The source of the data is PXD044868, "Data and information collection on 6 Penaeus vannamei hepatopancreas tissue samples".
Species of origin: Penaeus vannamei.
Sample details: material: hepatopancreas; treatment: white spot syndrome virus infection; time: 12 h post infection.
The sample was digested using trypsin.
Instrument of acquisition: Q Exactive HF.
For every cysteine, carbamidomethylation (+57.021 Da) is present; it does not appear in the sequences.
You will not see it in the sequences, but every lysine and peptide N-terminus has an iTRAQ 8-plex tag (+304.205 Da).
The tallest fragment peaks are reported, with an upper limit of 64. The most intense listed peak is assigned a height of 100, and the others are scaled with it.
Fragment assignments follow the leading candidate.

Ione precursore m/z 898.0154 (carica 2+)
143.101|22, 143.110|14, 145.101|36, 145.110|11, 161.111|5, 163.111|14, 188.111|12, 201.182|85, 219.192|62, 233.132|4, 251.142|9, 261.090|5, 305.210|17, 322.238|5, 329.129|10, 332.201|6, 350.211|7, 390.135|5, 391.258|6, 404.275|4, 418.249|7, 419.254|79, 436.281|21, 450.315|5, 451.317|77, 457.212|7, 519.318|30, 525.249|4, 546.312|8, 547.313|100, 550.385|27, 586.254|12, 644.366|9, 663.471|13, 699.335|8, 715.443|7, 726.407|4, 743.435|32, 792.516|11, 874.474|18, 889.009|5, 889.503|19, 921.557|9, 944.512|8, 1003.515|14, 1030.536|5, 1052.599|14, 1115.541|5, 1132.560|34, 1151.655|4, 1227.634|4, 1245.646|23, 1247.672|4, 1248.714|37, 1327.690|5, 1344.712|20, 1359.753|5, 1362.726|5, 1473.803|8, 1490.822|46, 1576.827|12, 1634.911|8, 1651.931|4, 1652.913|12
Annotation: internal ME at 261.09 | intact tag at 305.21 | internal MEE at 390.14 | a1 at 391.26 | b1 at 419.25 | y1 at 451.32 | internal PVME at 457.21 | a2 at 519.32 | b2 at 547.31 | y2 at 550.39 | internal PVMEE at 586.25 | b3 at 644.37 | y3 at 663.47 | internal PVMEEI at 699.34 | a4 at 715.44 | b4-NH3 at 726.41 | b4 at 743.44 | y4 at 792.52 | b5 at 874.47 | precursor-H2O 2+ at 889.01 | precursor-NH3 2+ at 889.50 | y5 at 921.56 | b6 at 1003.52 | y6 at 1052.60 | b7-NH3 at 1115.54 | b7 at 1132.56 | y7 at 1151.66 | b8-H2O at 1227.63 | b8 at 1245.65 | y8 at 1248.71 | b9-NH3 at 1327.69 | b9 at 1344.71 | y9-NH3 at 1359.75
First choice: NQPVMEEIVK - 0.99
PTMs: only the fixed ones
Monoisotopic mass: 1794.0171 Da
Precursor mass error: -0.5 ppm
Intensity explained: 59%
Bonds covered: 9 of 9
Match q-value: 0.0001
Stretches of unproven order: none